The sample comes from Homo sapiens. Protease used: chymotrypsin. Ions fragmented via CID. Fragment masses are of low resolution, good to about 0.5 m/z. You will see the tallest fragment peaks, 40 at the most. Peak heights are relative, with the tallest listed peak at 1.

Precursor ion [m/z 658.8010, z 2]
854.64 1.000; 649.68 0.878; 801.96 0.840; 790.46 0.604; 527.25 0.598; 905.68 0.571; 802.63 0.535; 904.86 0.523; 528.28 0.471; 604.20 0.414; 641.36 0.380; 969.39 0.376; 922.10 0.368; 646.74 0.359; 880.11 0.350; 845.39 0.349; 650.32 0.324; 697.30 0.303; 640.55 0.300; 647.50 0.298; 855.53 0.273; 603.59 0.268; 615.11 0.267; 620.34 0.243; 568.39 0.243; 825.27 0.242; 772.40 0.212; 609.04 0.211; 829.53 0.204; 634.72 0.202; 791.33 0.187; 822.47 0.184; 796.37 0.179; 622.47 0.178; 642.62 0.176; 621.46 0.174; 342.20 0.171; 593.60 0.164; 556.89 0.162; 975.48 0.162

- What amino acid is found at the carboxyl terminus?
  Tyrosine (Y)

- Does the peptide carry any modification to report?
  The answer is yes: carbamidomethylation on C11.

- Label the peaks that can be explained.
  342.20 y2 +C[+57.0215]Y, 527.25 y4 +GQ, 697.30 y6 +GI, 825.27 y7 +Q, 969.39 y9 +GS, 620.34 b6, 790.46 b8 +GI, 975.48 b10 +GQ, 772.40 b8-H2O, 829.53 b9-H2O, 649.68 precursor-H2O 2+, 791.33 b8 13C

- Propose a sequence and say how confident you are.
    SFLGSQGIGQC[+57.0215]Y	0.99

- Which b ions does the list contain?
  b6, b8 and b10.

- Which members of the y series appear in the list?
  y2, y4, y6, y7 and y9.

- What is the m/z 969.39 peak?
  The signal at m/z 969.39 corresponds to y9, namely the last 9 residues (GSQGIGQCY), charge 1+.